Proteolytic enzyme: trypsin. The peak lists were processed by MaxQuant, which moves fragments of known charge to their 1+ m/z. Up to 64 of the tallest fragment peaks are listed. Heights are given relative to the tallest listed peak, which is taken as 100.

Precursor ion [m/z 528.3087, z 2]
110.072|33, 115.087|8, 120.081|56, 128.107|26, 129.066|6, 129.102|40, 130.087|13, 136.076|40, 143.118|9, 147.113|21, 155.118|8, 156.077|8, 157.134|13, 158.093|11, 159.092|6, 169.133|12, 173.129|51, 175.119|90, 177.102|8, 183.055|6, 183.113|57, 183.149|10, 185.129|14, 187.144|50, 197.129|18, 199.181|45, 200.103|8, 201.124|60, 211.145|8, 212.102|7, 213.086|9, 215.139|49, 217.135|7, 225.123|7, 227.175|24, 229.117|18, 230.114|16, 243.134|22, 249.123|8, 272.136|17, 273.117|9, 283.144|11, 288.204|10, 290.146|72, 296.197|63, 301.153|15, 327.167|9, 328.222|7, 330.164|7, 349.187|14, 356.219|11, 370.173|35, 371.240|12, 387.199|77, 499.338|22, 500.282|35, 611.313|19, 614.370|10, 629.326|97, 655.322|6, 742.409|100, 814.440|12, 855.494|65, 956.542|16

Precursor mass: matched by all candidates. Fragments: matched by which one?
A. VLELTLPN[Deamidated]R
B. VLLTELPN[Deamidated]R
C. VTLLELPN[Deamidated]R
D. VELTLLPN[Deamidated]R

C. Ion matches (b and y): 5 for A, 6 for B, 9 for C and 6 for D.

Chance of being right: 0.95
Peak identities:
y1 175.119
y2 290.146
y3 387.199
y4 500.282
y5 629.326
y6 742.409
y7 855.494
y8 956.542
b2 201.124
y1-NH3 158.093
y2-H2O 272.136
y2-NH3 273.117
y3-NH3 370.173
y5-H2O 611.313
b2-H2O 183.113
b3-H2O 296.197
a2 173.129
int. LP-CO 183.149
int. TL-CO 187.144
int. TL-H2O 197.129
int. LL-CO 199.181
int. LP 211.145
int. PN[Deamidated] 213.086
int. TL 215.139
int. LE-H2O 225.123
int. LL 227.175
int. LE 243.134
int. TLL 328.222
int. LLE 356.219